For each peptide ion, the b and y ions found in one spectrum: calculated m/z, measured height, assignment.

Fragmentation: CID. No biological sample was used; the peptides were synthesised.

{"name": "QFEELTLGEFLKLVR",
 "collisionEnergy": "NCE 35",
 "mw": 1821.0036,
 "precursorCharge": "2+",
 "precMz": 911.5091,
 "ions": [[387.271, 19, "y3"], [515.366, 12, "y4"], [628.450, 12, "y5"], [644.903, 12, "y11 2+"], [709.424, 6, "y12 2+"], [773.946, 19, "y13 2+"], [775.519, 31, "y6"], [847.480, 19, "y14 2+"], [861.435, 6, "b7"], [904.561, 25, "y7"], [961.583, 100, "y8"], [1074.667, 38, "y9"], [1175.715, 56, "y10"], [1288.799, 19, "y11"], [1417.841, 12, "y12"], [1647.899, 12, "b14"]]}

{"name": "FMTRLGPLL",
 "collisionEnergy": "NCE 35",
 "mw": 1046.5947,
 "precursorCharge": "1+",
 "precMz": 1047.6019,
 "ions": [[342.239, 11, "y3"], [380.164, 6, "b3"], [399.260, 7, "y4"], [512.344, 13, "y5"], [536.265, 96, "b4"], [649.349, 24, "b5"], [668.445, 23, "y6"], [706.370, 30, "b6"], [769.493, 19, "y7"], [803.423, 16, "b7"], [900.534, 11, "y8"], [916.507, 100, "b8"]]}

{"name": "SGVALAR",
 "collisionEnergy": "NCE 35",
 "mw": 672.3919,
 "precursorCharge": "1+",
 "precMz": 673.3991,
 "ions": [[244.129, 53, "b3"], [246.156, 16, "y2"], [315.166, 100, "b4"], [359.240, 18, "y3"], [428.250, 91, "b5"], [430.277, 18, "y4"], [499.287, 55, "b6"], [529.346, 14, "y5"], [586.367, 9, "y6"]]}

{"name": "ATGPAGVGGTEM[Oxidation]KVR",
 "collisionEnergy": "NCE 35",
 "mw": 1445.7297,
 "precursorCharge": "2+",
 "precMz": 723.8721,
 "ions": [[327.166, 3, "b4"], [455.225, 6, "b6"], [525.274, 6, "y10 2+"], [549.318, 8, "y4"], [554.293, 11, "b7"], [609.319, 36, "y12 2+"], [611.315, 3, "b8"], [637.830, 86, "y13 2+"], [678.360, 8, "y5"], [688.354, 14, "y14 2+"], [779.408, 6, "y6"], [836.429, 17, "y7"], [893.451, 100, "y8"], [992.519, 17, "y9"], [1049.541, 22, "y10"], [1120.578, 6, "y11"], [1272.625, 8, "b14"]]}

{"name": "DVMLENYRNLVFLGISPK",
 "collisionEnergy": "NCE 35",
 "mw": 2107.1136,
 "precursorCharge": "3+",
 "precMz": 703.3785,
 "ions": [[215.103, 1, "b2"], [244.166, 5, "y2"], [331.198, 21, "y3"], [346.143, 4, "b3"], [381.231, 6, "y7 2+"], [430.766, 1, "y8 2+"], [444.282, 11, "y4"], [459.227, 3, "b4"], [501.303, 46, "y5"], [511.242, 4, "b8 2+"], [568.264, 9, "b9 2+"], [588.270, 2, "b5"], [614.387, 16, "y6"], [622.380, 4, "y11 2+"], [624.806, 65, "b10 2+"], [674.340, 100, "b11 2+"], [747.874, 47, "b12 2+"], [760.933, 2, "y13 2+"], [761.456, 75, "y7"], [804.416, 58, "b13 2+"], [825.454, 15, "y14 2+"], [832.927, 58, "b14 2+"], [860.524, 22, "y8"], [865.376, 2, "b7"], [881.996, 12, "y15 2+"], [889.469, 44, "b15 2+"], [932.985, 34, "b16 2+"], [947.516, 43, "y16 2+"], [1021.477, 2, "b8"], [1087.651, 2, "y10"], [1135.520, 3, "b9"], [1248.604, 5, "b10"], [1347.673, 3, "b11"]]}

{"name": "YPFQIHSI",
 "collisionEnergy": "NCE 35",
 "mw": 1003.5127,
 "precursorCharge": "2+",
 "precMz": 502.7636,
 "ions": [[219.134, 14, "y2"], [261.123, 15, "b2"], [356.193, 11, "y3"], [372.706, 23, "y6 2+"], [393.700, 17, "b6 2+"], [408.192, 8, "b3"], [421.232, 100, "y7 2+"], [437.216, 58, "b7 2+"], [469.277, 11, "y4"], [536.250, 6, "b4"], [597.336, 11, "y5"], [649.334, 8, "b5"], [744.404, 45, "y6"], [786.393, 24, "b6"], [841.457, 15, "y7"], [873.425, 3, "b7"]]}

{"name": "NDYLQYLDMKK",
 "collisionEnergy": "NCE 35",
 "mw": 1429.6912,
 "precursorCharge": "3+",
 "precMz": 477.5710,
 "ions": [[203.628, 2, "y3 2+"], [230.077, 9, "b2"], [261.141, 3, "y4 2+"], [393.140, 5, "b3"], [406.248, 1, "y3"], [463.244, 24, "y7 2+"], [519.786, 36, "y8 2+"], [521.275, 5, "y4"], [601.318, 100, "y9 2+"], [634.283, 2, "b5"], [658.831, 32, "y10 2+"], [797.423, 3, "y6"]]}

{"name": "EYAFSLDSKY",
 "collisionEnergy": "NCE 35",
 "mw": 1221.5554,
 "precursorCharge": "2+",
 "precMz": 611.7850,
 "ions": [[182.081, 23, "y1"], [293.113, 10, "b2"], [310.176, 10, "y2"], [364.150, 7, "b3"], [397.208, 27, "y3"], [430.213, 20, "y7 2+"], [465.732, 37, "y8 2+"], [511.219, 10, "b4"], [512.235, 100, "y4"], [521.248, 93, "b9 2+"], [547.264, 7, "y9 2+"], [598.251, 10, "b5"], [625.319, 17, "y5"], [711.335, 7, "b6"], [712.351, 90, "y6"], [826.362, 10, "b7"], [859.420, 27, "y7"], [913.394, 10, "b8"], [930.457, 23, "y8"], [1041.489, 60, "b9"]]}

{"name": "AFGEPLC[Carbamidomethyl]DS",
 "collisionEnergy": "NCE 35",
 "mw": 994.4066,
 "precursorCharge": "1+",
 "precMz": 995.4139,
 "ions": [[381.107, 6, "y3"], [591.244, 100, "y5"], [615.314, 10, "b6"], [720.287, 2, "y6"], [775.344, 23, "b7"], [777.308, 17, "y7"], [890.371, 46, "b8"], [924.377, 2, "y8"]]}

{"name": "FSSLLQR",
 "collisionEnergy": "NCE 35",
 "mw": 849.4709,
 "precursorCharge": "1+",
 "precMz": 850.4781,
 "ions": [[303.178, 42, "y2"], [322.140, 15, "b3"], [416.262, 91, "y3"], [435.224, 66, "b4"], [529.346, 100, "y4"], [548.308, 96, "b5"], [616.378, 100, "y5"], [676.366, 55, "b6"], [703.410, 72, "y6"]]}

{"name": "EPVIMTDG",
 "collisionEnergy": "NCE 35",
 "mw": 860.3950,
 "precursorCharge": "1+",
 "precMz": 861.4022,
 "ions": [[292.114, 7, "y3"], [326.171, 12, "b3"], [423.154, 21, "y4"], [439.255, 26, "b4"], [536.238, 60, "y5"], [570.296, 60, "b5"], [635.307, 53, "y6"], [671.343, 60, "b6"], [732.360, 7, "y7"], [786.370, 100, "b7"]]}